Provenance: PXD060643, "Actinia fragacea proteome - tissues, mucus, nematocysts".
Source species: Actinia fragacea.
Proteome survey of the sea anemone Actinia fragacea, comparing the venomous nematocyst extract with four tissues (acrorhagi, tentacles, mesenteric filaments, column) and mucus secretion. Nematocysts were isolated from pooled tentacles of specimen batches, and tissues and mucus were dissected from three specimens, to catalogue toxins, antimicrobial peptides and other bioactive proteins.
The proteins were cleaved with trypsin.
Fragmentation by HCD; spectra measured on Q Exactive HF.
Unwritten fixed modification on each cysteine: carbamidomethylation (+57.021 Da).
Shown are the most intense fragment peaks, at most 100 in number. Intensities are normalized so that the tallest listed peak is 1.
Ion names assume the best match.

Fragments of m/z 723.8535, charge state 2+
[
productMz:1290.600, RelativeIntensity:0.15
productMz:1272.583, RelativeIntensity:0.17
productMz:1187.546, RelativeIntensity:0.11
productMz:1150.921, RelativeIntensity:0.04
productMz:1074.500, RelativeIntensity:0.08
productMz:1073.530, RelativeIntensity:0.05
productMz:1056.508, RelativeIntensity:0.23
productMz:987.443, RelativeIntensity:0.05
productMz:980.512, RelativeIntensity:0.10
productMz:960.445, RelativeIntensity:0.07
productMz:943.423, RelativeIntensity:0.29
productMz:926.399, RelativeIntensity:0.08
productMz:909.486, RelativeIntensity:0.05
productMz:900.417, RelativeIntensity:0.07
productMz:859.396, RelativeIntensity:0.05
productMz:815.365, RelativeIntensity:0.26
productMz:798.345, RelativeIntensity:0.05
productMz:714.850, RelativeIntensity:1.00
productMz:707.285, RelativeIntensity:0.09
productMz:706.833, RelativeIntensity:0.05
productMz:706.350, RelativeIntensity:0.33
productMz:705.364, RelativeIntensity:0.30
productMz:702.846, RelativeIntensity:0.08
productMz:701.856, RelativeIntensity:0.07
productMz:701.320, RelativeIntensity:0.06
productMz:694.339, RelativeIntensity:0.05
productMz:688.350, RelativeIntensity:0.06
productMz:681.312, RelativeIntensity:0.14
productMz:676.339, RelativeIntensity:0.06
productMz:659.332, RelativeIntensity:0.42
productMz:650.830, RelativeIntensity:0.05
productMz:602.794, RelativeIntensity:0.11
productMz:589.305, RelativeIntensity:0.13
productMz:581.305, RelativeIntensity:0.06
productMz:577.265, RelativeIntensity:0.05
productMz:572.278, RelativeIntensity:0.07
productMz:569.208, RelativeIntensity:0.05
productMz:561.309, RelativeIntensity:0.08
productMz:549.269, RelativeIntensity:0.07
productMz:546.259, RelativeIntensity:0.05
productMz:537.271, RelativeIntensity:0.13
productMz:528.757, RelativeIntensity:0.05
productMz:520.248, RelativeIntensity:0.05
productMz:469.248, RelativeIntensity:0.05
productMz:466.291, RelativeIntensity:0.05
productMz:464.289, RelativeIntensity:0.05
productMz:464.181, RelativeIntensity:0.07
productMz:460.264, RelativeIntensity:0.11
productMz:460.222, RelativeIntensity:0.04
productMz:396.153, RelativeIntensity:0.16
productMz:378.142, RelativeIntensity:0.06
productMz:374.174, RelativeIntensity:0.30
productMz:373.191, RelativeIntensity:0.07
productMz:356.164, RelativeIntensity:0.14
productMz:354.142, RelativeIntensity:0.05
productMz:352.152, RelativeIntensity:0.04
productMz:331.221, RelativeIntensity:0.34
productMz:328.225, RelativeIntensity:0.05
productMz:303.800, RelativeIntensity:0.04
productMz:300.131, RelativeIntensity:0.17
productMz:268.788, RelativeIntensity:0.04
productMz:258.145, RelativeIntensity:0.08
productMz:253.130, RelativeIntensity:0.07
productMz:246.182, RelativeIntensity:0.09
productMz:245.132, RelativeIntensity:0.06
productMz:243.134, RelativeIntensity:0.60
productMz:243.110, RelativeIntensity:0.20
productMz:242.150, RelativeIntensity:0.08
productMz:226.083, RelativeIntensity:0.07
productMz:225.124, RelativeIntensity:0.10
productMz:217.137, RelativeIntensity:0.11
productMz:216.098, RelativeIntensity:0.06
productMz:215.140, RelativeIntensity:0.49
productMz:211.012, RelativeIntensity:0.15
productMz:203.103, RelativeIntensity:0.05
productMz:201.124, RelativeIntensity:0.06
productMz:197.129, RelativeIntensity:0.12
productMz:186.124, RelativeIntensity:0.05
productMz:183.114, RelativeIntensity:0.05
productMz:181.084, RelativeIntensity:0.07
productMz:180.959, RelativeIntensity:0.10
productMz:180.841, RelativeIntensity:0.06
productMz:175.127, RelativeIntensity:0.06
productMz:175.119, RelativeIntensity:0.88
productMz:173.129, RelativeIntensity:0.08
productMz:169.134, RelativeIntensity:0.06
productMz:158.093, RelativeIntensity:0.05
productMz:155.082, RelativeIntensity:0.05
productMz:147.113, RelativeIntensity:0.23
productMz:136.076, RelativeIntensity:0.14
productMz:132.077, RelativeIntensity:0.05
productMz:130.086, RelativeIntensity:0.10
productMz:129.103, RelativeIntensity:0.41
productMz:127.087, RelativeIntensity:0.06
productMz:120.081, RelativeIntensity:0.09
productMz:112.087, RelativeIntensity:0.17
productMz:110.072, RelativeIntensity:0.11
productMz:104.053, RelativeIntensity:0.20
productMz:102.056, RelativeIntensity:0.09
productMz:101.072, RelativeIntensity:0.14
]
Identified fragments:
mz,ion
175.119,y(1)
331.221,y(2)
460.264,y(3)
589.305,y(4)
960.445,y(7)
1073.530,y(8)
537.271,y(8)++
602.794,y(9)++
659.332,y(10)++
243.134,b(2)
374.174,b(3)
987.443,b(8)
1272.583,b(10)
158.093,y(1)-NH3
572.278,y(4)-NH3
701.320,y(5)-NH3
815.365,y(6)-NH3
943.423,y(7)-NH3
1056.508,y(8)-NH3
528.757,y(8)-NH3++
1187.546,y(9)-NH3
225.124,b(2)-H2O
356.164,b(3)-H2O
469.248,b(4)-H2O
102.056,a(1)
215.140,a(2)
714.850,p-H2O++
217.137,internal LM-CO
242.150,internal LQ
243.110,internal QN
245.132,internal LM
373.191,internal MLQ
101.072,imm(Q)
104.053,imm(M)
112.087,imm(R-NH3)
Putative peptide: ELMLQNEEERR (99%)
PTMs: none
Molecular formula: C58H99N19O22S
Monoisotopic mass: 1445.6933 Da
Share of listed intensity explained: 57%
Bond coverage: 8 of 10
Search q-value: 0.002
Observed mass: 1445.692 Da
Order not shown by the fragments: Q5-E7